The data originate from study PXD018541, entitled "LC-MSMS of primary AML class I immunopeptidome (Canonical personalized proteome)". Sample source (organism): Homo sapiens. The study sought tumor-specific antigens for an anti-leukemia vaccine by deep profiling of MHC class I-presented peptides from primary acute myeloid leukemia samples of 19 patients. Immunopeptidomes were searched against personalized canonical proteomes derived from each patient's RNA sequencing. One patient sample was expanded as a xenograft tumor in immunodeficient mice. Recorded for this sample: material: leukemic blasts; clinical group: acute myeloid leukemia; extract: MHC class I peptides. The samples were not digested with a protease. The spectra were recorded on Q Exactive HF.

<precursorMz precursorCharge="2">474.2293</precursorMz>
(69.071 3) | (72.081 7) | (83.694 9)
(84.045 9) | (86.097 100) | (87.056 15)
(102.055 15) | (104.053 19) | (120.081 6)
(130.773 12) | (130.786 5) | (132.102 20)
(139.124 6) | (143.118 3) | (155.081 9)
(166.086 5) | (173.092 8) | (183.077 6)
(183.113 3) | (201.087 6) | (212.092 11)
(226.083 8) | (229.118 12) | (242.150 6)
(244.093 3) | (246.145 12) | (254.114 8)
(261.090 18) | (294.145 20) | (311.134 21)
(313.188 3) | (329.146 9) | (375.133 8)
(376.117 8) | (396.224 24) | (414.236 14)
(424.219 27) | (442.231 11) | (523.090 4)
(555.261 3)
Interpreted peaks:
| m/z | ion |
|---|---|
| 84.045 | immonium E-H2O |
| 86.097 | immonium L/I |
| 87.056 | immonium N |
| 102.055 | a(1) |
| 104.053 | immonium M |
| 132.102 | y(1) |
| 173.092 | a(2) |
| 183.077 | b(2)-H2O |
| 201.087 | b(2) |
| 226.083 | internal EN-H2O |
| 229.118 | y(2)-NH3 |
| 242.150 | internal AGI |
| 244.093 | internal EN |
| 246.145 | y(2) |
| 254.114 | b(3)-H2O |
| 261.090 | internal ME |
| 311.134 | b(4)-H2O |
| 313.188 | internal AAGI |
| 329.146 | b(4) |
| 375.133 | internal MEN |
| 414.236 | a(5) |
| 424.219 | b(5)-H2O |
| 442.231 | b(5) |
| 555.261 | b(6)-H2O |
Peptide: EAAGIMENI [confident]
Modifications: none
Molecular formula: C39H66N10O15S
Precursor mass error: +1.1 ppm
Intensity explained: 73%
Bond coverage: 5 of 8
Protein match: Lysine-specific histone demethylase 1A (KDM1A, O60341)
Species: Homo sapiens
Observed mass: 946.444 Da
Stretches of unproven order: E1-A2, A3-G4, M6-E7